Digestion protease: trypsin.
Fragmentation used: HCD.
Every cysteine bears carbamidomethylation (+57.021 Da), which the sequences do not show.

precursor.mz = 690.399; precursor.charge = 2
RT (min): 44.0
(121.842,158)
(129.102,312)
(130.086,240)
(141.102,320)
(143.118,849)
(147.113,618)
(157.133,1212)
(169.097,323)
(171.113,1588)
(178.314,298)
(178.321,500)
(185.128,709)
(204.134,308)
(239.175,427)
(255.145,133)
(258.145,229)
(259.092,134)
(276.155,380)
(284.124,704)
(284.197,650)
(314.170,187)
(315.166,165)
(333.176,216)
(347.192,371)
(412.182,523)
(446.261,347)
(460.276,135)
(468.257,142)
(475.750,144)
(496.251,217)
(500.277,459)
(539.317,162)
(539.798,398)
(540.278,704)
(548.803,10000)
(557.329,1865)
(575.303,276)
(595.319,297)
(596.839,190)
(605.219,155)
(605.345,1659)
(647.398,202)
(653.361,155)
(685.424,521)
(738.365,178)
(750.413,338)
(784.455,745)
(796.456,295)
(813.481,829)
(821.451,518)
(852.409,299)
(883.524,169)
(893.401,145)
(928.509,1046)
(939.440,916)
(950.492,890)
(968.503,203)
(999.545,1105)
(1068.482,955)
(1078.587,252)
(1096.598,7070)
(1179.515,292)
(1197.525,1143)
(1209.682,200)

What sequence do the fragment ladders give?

The precursor sits at m/z 690.399 with charge 2+, so the neutral mass is 1378.783 Da.

y series, read from the C-terminus, beginning at water plus a proton (19.018):
y1 147.113: +128.095 = K
y2 276.155: +129.042 = E
y3 347.192: +71.037 = A
y4 460.276: +113.084 = L/I
y5 557.329: +97.053 = P
y6 685.424: +128.095 = K
y7 813.481: +128.057 = Q
y8 928.509: +115.028 = D
y9 999.545: +71.036 = A
y10 1096.598: +97.053 = P
y11 1209.682: +113.084 = L/I
The last y ion falls 170.11 short of MH+, which corresponds to possibly A + V, or G + L/I (order not shown)

b series, N-terminal residue first, counted from a proton (1.007):
b2 171.113: +170.106 = possibly A + V, or G + L/I (order not shown)
b3 284.197: +113.084 = L/I

The steps fix [gap 170.106]LPADQKPLAEK, where a mass stands for residues that they leave open. Mass does not tell L from I, so L stands for either.

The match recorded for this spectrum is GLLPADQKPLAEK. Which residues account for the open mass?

170.106: GL, 170.106 by calculation
Peptide mass: 1378.782 Da (calculated).

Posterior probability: 0.99
Peaks accounted for: 147.11 = y1, 276.16 = y2, 347.19 = y3, 460.28 = y4, 557.33 = y5, 685.42 = y6, 813.48 = y7, 928.51 = y8, 999.55 = y9, 500.28 = y9++, 1096.60 = y10, 548.80 = y10++, 1209.68 = y11, 605.35 = y11++, 171.11 = b2, 284.20 = b3, 129.10 = y1-H2O, 130.09 = y1-NH3, 258.15 = y2-H2O, 539.32 = y5-H2O, 796.46 = y7-NH3, 1078.59 = y10-H2O, 539.80 = y10-H2O++, 143.12 = a2, 141.10 = PA-CO internal, 169.10 = PA internal, 284.12 = PAD internal, 412.18 = PADQ internal, 540.28 = PADQK internal
Likely co-fragmented peptide: ALEESNYELEGK, charge 2, m/z 691.33; its peaks: 185.13 = b2, 204.13 = y2, 314.17 = b3, 333.18 = y3, 446.26 = y4, 575.30 = y5, 738.37 = y6, 852.41 = y7, 939.44 = y8, 1068.48 = y9, 1197.53 = y10